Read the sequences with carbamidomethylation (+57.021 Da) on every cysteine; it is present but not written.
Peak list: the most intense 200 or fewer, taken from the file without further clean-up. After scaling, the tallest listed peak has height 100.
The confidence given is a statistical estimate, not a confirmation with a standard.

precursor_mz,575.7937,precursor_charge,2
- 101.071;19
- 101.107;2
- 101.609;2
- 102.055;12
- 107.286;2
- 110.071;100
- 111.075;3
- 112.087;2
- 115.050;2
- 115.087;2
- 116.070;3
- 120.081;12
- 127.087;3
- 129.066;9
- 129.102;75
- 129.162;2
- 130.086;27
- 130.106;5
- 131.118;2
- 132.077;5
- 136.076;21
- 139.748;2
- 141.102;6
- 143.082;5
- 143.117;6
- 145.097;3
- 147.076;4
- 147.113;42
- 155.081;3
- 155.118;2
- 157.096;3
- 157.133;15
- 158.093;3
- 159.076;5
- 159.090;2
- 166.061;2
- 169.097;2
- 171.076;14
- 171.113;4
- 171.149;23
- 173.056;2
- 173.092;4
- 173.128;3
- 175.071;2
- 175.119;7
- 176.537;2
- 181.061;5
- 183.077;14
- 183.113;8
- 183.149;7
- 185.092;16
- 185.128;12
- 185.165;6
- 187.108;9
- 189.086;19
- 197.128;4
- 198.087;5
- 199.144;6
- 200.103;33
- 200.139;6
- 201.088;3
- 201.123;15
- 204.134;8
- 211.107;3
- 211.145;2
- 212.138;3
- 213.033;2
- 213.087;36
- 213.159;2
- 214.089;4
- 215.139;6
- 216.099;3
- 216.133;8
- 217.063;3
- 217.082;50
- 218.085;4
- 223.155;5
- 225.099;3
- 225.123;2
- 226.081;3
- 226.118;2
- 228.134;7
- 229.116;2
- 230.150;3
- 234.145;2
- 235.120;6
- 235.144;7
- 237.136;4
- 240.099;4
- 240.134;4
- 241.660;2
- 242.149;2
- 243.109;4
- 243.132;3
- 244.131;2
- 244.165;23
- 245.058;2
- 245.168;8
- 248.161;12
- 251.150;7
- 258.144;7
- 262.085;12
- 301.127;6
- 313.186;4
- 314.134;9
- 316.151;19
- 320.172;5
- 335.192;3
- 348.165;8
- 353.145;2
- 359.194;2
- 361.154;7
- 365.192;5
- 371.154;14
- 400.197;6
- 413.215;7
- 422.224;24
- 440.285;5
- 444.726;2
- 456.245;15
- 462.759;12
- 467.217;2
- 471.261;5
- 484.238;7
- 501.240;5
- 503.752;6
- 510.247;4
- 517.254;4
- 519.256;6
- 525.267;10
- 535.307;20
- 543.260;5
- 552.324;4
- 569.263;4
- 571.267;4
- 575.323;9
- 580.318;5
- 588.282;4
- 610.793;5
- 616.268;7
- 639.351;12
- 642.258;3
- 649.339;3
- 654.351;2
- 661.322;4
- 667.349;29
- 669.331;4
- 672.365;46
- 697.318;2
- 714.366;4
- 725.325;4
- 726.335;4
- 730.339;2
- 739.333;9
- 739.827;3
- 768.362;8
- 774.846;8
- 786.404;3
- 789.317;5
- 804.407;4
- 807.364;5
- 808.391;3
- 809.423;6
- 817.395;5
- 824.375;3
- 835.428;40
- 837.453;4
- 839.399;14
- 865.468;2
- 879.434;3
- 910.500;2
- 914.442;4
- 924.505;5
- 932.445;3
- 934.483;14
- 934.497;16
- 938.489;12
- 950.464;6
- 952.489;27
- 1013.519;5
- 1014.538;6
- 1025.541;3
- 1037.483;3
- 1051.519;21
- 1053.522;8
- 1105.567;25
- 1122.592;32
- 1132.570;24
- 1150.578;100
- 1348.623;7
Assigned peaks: Imm-K (101.107), Imm-H (110.071), Imm-H M+1 (111.075), y1-H2O+ (129.102), y1-NH3+ (130.086), y1-H2O+ M+1 (130.106), Imm-Y (136.076), y1+ (147.113), a2+ (189.086), b2+ (217.082), b2+ M+1 (218.085), y2-H2O+ (230.150), y2+ (248.161), b3+ (316.151), y3+ (335.192), internal-VYH (400.197), y4+ (422.224), y9++ (525.267), y5+ (535.307), b5+ (616.268), y6-H2O+ (654.351), y6+ (672.365), y7+ (835.428), y8+ (934.497), p+ (1150.578)
Proposed peptide: TDVYHISSTK - 0.90
Error: +5.4 ppm
Backbone bonds with an ion: 9 of 9
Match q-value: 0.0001
From protein: Titin isoform X1 (ttn.1, A0AC58GHJ4)
Organism: Danio rerio
Measured neutral mass: 1149.573 Da

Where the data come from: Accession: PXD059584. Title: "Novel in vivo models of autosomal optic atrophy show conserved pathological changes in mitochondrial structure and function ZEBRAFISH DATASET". Source organism: Danio rerio. Sample conditions: material: larval heads. Proteolysis was carried out with trypsin. MS instrument: Q Exactive. Where isotope peaks gave a fragment's charge, it was converted to its singly charged m/z.